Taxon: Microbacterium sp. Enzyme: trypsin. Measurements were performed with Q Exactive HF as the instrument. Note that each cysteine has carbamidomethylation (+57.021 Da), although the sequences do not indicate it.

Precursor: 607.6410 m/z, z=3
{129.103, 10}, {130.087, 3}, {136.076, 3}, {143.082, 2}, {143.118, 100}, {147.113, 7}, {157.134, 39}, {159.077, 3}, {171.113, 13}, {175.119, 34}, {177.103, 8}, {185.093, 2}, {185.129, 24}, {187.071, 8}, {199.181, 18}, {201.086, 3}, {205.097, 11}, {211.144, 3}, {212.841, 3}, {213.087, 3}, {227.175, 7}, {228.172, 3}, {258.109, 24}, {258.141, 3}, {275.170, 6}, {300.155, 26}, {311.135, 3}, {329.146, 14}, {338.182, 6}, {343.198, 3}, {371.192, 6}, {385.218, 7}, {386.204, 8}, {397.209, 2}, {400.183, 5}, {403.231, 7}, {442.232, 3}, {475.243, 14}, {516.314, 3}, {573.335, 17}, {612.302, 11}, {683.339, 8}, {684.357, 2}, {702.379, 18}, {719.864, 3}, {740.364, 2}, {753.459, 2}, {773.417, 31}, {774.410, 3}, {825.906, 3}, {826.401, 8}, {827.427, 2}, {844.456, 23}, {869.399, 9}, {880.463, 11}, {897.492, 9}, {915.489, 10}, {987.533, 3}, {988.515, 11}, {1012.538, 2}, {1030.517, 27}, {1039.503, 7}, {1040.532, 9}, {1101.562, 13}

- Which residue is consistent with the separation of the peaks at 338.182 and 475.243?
  The spacing of 137.061 matches histidine (H), whose residue mass is 137.059.

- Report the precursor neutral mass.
  1819.901 Da, obtained as 3 × (m/z − 1.00728).

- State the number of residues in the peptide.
  The peptide has 15 residues.

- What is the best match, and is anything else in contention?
  GIPDERLEEVAHHYR
Reliability: 99%

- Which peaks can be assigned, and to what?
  [(136.08, "imm Y"), (143.12, "a2"), (171.11, "b2"), (175.12, "y1"), (300.16, "int EVA"), (338.18, "y2"), (475.24, "y3"), (612.30, "y4"), (683.34, "y5"), (719.86, "y11++"), (740.36, "int PDERLE"), (825.91, "y13++"), (1039.50, "b9")]

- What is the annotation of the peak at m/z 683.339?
  The ion at m/z 683.339 is y5, corresponding to the last 5 residues (AHHYR), charge 1+.

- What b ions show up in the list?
  b2 and b9.

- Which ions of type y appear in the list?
  y1, y2, y3, y4, y5, y11 and y13.

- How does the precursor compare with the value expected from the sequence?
  The m/z should be 607.6395 in theory, so the error is +2.5 ppm.